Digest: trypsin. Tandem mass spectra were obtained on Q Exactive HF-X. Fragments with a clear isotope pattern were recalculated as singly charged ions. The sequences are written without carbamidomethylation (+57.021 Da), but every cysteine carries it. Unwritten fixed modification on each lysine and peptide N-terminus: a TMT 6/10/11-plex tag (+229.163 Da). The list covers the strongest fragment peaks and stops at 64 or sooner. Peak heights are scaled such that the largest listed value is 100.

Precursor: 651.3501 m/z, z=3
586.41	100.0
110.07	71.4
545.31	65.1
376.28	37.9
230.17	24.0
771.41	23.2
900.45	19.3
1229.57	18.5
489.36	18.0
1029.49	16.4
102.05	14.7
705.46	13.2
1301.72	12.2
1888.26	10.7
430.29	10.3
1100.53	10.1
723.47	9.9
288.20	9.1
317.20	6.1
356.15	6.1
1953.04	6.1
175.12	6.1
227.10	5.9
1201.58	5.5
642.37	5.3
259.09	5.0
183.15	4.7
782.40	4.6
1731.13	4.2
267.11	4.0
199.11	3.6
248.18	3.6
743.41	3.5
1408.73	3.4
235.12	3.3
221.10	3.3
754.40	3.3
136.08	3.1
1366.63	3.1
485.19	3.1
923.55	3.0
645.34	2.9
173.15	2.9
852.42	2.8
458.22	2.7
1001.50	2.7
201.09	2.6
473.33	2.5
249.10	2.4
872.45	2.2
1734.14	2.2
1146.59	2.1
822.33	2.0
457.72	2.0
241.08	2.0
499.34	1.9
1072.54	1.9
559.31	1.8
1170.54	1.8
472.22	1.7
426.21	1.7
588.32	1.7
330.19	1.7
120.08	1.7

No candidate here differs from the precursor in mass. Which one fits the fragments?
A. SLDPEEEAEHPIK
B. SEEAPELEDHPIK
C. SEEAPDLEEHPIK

Option A: SLDPEEEAEHPIK. Count of matched b and y ions: 15 for A, 7 for B and 8 for C.

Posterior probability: 99%
Matched peaks:
E immonium	102.05
H immonium	110.07
int. PE-CO	199.11
int. EA	201.09
int. PE	227.10
tag ion	230.17
int. HP	235.12
int. EE-H2O	241.08
int. EH-H2O	249.10
int. EE	259.09
int. EH	267.11
b1	317.20
int. PEE	356.15
y1	376.28
b2	430.29
int. PEEE	485.19
y2	489.36
b3	545.31
y3	586.41
b4	642.37
parent-H2O+++	645.34
y4-H2O	705.46
y4	723.47
a5	743.41
b5	771.41
a6	872.45
b6	900.45
y6	923.55
a7	1001.50
b7	1029.49
a8	1072.54
b8	1100.53
a9	1201.58
b9	1229.57
b10	1366.63